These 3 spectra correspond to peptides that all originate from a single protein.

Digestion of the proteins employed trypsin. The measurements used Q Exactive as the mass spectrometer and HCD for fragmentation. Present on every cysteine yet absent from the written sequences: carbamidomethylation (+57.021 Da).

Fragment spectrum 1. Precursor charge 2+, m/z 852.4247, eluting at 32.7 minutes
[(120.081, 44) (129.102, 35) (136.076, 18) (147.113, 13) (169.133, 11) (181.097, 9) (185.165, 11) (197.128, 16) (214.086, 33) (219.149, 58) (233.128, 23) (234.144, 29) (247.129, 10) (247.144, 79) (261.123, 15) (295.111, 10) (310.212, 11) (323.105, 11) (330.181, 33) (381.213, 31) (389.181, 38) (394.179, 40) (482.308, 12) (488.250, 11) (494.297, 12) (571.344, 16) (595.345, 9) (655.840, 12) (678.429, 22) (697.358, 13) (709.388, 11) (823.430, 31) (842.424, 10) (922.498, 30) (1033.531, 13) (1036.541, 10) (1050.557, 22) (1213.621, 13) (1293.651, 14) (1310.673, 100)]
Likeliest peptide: VFM[+15.9949]PYQVNNTLFSK, very high
Peak assignments: 120.081 = Imm-F, 129.102 = y1-H2O, 136.076 = Imm-Y, 147.113 = y1, 219.149 = a2, 233.128 = int. PY-CO, 234.144 = y2, 247.144 = b2, 261.123 = int. PY, 295.111 = int. FM[+15.9949], 330.181 = b3-CH4SO, 381.213 = y3, 389.181 = int. PYQ, 394.179 = b3, 488.250 = int. PYQV, 494.297 = y4, 595.345 = y5, 655.840 = y11²⁺, 709.388 = y6, 823.430 = y7, 922.498 = y8, 1033.531 = y9-NH3, 1050.557 = y9, 1213.621 = y10, 1293.651 = y11-NH3, 1310.673 = y11

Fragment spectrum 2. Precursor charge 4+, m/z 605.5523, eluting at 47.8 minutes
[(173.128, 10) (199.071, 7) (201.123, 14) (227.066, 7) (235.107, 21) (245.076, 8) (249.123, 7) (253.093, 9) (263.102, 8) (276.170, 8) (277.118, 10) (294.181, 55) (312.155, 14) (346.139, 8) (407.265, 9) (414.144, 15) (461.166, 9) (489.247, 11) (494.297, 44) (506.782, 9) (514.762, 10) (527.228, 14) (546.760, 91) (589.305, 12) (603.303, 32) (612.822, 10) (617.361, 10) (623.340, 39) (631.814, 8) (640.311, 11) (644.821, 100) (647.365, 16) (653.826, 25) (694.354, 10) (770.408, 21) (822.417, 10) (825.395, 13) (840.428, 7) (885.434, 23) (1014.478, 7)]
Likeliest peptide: M[+15.9949]EHLISLHDLTVEDFESIFK, very high
Peak assignments: 173.128 = int. IS-CO, 201.123 = int. IS, 227.066 = int. ED-H2O, 235.107 = int. DF-CO, 245.076 = int. ED, 249.123 = int. FE-CO, 253.093 = int. HD, 263.102 = int. DF, 276.170 = y2-H2O, 277.118 = int. FE, 294.181 = y2, 407.265 = y3, 414.144 = b3, 489.247 = b8²⁺, 494.297 = y4, 527.228 = b4, 546.760 = b9²⁺, 603.303 = b10²⁺, 623.340 = y5, 640.311 = b5, 644.821 = b11-H2O²⁺, 653.826 = b11²⁺, 694.354 = b12-H2O²⁺, 770.408 = y6, 822.417 = b7-H2O, 825.395 = b14²⁺, 840.428 = b7, 885.434 = y7, 1014.478 = y8

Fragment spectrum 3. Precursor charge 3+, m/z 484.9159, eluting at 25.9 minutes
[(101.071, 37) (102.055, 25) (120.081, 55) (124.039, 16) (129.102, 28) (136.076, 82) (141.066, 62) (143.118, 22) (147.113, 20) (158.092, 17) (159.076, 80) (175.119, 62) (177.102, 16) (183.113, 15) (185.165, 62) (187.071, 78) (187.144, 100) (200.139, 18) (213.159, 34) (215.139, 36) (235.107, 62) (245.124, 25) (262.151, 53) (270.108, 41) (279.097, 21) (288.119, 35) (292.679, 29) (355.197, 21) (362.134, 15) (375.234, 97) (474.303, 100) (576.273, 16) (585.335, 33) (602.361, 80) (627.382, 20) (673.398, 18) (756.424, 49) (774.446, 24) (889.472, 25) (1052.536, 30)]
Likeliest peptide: GETIYDTAQVLSR, very high
Peak assignments: 101.071 = Imm-Q, 102.055 = Imm-E, 136.076 = Imm-Y, 158.092 = y1-NH3, 159.076 = a2, 175.119 = y1, 185.165 = int. VL-CO, 187.071 = b2, 187.144 = int. TI-CO, 213.159 = int. VL, 215.139 = int. TI, 245.124 = y2-NH3, 262.151 = y2, 270.108 = b3-H2O, 279.097 = int. YD, 288.119 = b3, 292.679 = y5-H2O²⁺, 375.234 = y3, 474.303 = y4, 585.335 = y5-NH3, 602.361 = y5, 673.398 = y6, 774.446 = y7, 889.472 = y8, 1052.536 = y9

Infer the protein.
Ornithine carbamoyltransferase (Cthe_1869, A3DGL1, Acetivibrio thermocellus).

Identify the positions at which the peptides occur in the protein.
MEHLISLHDLTVEDFESIFK (1-20), GETIYDTAQVLSR (82-94), VFMPYQVNNTLFSK (241-254).

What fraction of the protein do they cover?
In residues: 47 of 307, or 15%.